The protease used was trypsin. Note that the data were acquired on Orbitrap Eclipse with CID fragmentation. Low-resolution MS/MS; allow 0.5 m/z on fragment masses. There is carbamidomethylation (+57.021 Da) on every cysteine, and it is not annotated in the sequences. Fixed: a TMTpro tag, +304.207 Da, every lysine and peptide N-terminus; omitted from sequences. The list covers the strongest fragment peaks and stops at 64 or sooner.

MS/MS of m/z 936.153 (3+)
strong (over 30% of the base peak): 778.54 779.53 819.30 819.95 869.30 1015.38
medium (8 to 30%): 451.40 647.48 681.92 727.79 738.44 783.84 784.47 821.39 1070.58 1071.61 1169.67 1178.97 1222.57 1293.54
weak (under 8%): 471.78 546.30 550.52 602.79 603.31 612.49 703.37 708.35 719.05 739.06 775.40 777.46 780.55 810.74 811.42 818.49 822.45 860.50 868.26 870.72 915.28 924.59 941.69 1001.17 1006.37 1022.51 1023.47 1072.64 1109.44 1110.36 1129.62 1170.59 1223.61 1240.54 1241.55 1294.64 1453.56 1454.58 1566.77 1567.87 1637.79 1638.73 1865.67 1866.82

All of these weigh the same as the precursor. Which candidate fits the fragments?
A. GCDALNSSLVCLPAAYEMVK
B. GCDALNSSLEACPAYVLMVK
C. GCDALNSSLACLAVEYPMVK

C; GCDALNSSLACLAVEYPMVK.

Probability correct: 99%
Peak assignments:
451.40	y1
550.52	y2
647.48	b10^2+
708.35	b4
727.79	b11^2+
778.54	y4
779.53	y4 M+1
783.84	b12^2+
819.30	b13^2+
821.39	b5
822.45	b5 M+1
869.30	b14^2+
941.69	y5
1015.38	b16^2+
1022.51	b7
1023.47	b7 M+1
1070.58	y6
1071.61	y6 M+1
1109.44	b8
1110.36	b8 M+1
1169.67	y7
1170.59	y7 M+1
1178.97	b19^2+
1222.57	b9
1223.61	b9 M+1
1293.54	b10
1294.64	b10 M+1
1453.56	b11
1454.58	b11 M+1
1566.77	b12
1637.79	b13
1638.73	b13 M+1